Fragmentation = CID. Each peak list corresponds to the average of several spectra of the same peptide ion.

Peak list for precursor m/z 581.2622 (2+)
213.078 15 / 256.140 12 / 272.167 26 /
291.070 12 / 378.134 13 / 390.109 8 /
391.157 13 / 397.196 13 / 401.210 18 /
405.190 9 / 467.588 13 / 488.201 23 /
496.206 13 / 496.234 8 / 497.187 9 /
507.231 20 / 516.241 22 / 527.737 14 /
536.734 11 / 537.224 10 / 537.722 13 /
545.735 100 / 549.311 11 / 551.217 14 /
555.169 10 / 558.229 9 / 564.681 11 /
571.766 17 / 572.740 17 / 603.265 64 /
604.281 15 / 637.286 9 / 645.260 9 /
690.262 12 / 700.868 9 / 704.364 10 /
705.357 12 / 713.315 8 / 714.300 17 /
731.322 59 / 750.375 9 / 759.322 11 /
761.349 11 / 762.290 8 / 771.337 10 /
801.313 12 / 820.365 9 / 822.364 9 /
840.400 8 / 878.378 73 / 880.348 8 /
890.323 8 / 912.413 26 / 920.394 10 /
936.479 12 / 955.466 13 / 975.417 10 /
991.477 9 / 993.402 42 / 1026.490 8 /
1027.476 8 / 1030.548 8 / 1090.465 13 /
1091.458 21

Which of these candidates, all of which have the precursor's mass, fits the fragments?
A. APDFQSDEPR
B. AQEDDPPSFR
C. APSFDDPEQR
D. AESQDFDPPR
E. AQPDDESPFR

Best fit: A
Matched b and y ions per candidate: 10 for A, 2 for B, 4 for C, 4 for D and 2 for E.

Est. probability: 99%
Annotated peaks:
272.167 y2
401.210 y3
516.241 y4
603.265 y5
731.322 y6
878.378 y7
993.402 y8
1090.465 y9
545.735 y9 2+
890.323 b8
713.315 y6-H2O
714.300 y6-NH3
975.417 y8-H2O
488.201 y8-H2O 2+
536.734 y9-H2O 2+
537.224 y9-NH3 2+
572.740 parent-NH3 2+
391.157 int. DFQ
690.262 int. PDFQSD